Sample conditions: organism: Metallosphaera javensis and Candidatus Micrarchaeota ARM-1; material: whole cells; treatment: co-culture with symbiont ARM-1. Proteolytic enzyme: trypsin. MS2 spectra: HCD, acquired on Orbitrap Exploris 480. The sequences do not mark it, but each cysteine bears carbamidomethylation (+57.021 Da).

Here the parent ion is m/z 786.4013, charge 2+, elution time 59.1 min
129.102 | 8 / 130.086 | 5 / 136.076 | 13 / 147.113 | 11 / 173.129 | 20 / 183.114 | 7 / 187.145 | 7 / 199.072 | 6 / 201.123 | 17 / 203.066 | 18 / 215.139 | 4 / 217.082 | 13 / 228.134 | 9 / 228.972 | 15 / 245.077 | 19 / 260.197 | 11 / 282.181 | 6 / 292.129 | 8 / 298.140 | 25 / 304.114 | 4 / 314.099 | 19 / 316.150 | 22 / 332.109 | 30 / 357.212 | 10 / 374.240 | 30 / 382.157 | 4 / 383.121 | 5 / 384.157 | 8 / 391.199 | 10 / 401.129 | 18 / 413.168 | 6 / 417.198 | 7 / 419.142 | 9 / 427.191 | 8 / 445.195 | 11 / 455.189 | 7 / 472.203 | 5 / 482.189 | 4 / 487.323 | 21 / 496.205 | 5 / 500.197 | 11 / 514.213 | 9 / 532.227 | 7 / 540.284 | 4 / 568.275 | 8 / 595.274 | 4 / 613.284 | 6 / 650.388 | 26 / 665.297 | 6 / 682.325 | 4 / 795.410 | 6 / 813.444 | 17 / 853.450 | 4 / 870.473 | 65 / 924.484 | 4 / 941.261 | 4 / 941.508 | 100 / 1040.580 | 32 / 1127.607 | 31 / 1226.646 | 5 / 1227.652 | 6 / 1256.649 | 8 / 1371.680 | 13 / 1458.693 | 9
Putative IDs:
#1 LSDESVAGYYLNLK 0.99
Modified residues: none
Elemental formula: C71H110N16O24
Calculated monoisotopic mass: 1570.7879 Da
Precursor error: +0.1 ppm
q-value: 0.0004
Order not shown by the fragments: L1-S2
Marked peaks:
941.51  y(8)
870.47  y(7)
1040.58  y(9)
1127.61  y(10)
374.24  y(3)
332.11  internal SDE
650.39  y(5)
298.14  b(3)-H2O
316.15  b(3)
487.32  y(4)
173.13  a(2)
314.10  internal SDE-H2O
245.08  internal DE
203.07  internal SD
201.12  b(2)
813.44  y(6)
217.08  internal ES
1371.68  y(12)
136.08  imm. Y
147.11  y(1)
260.20  y(2)
445.20  b(4)
357.21  y(3)-NH3
391.20  internal YLN
514.21  b(5)-H2O
228.13  internal LN
419.14  internal SDES
384.16  internal GYY
292.13  internal AGY
1256.65  y(11)
129.10  y(1)-H2O
532.23  b(5)
455.19  internal AGYY
417.20  a(4)
183.11  b(2)-H2O
199.07  internal ES-H2O
613.28  b(6)-H2O
130.09  y(1)-NH3
924.48  y(8)-NH3
853.45  y(7)-NH3